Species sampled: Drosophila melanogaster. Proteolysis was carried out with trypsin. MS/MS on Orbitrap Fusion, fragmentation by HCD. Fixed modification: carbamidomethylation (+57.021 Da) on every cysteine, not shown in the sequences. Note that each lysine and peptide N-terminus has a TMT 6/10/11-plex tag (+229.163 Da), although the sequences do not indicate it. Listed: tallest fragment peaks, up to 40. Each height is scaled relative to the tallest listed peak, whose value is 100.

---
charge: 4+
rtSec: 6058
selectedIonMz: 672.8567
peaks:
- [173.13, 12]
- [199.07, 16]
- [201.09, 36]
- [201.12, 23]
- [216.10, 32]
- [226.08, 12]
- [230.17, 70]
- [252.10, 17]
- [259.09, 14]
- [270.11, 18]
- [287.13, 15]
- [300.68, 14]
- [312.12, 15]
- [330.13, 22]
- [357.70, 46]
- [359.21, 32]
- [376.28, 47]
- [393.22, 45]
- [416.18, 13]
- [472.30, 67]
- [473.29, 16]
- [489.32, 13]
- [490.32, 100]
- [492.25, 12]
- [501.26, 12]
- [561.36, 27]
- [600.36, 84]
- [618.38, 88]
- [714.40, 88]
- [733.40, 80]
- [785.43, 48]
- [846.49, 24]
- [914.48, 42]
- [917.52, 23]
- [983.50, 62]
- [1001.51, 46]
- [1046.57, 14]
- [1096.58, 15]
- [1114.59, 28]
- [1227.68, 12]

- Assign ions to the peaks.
  376.28,y1
490.32,y2
561.36,y3
618.38,y4
733.40,y5
846.49,y6
917.52,y7
1046.57,y8
359.21,b1
472.30,b2
600.36,b3
714.40,b4
785.43,b5
914.48,b6
1001.51,b7
1114.59,b8
1227.68,b9
473.29,y2-NH3
983.50,b7-H2O
1096.58,b8-H2O
173.13,internal-SL-CO
201.09,internal-AE
201.12,internal-SL
216.10,internal-SQ
259.09,internal-EE
287.13,internal-SQA
312.12,internal-AEE-H2O
330.13,internal-AEE
416.18,internal-SQAE
230.17,cleaved tag

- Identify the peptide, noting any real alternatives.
  EIQNAESLISQAEEALDGANK
P(correct): 99%

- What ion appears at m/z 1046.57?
  The peak at m/z 1046.57 is y8: the last 8 residues (EALDGANK), charge 1+.

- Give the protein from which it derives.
  Laminin subunit gamma-1 (LanB2, P15215), residues 1427 to 1447.